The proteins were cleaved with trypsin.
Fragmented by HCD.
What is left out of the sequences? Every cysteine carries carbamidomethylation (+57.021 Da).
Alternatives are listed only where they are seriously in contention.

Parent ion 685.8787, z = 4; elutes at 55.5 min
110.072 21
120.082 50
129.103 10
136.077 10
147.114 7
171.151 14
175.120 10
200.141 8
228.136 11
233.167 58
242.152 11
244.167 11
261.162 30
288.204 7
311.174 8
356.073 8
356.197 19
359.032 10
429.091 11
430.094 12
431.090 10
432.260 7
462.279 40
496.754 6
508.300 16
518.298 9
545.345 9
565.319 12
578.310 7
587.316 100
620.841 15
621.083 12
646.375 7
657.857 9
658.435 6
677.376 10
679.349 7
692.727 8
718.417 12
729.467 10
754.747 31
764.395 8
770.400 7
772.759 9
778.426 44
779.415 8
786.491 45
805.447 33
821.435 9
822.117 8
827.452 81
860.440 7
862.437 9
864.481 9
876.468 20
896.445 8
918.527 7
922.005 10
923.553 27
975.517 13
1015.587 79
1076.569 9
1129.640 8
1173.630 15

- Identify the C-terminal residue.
  Arginine, symbol R.

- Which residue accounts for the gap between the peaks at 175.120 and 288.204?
  The gap comes to 113.084. The residue that fits is leucine or isoleucine (L/I), residue mass 113.084.

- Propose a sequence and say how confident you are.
  LFFAGEHTIRNYPATVHGALLSGLR
Match confidence: almost certain
Other possibilities: -

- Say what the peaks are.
  imm H at 110.072, imm F at 120.082, imm Y at 136.077, y1 at 175.120, a2 at 233.167, internal-GAL at 242.152, b2 at 261.162, y2 at 288.204, y4 at 432.260, y9(2+) at 462.279, internal-HTIR at 508.300, y5 at 545.345, b10-NH3(2+) at 578.310, y23(4+) at 620.841, y13(2+) at 646.375, y6 at 658.435, y19(3+) at 692.727, y7 at 729.467, y21(3+) at 754.747, y22(3+) at 778.426, y8 at 786.491, y23(3+) at 827.452, y24(3+) at 876.468, y9 at 923.553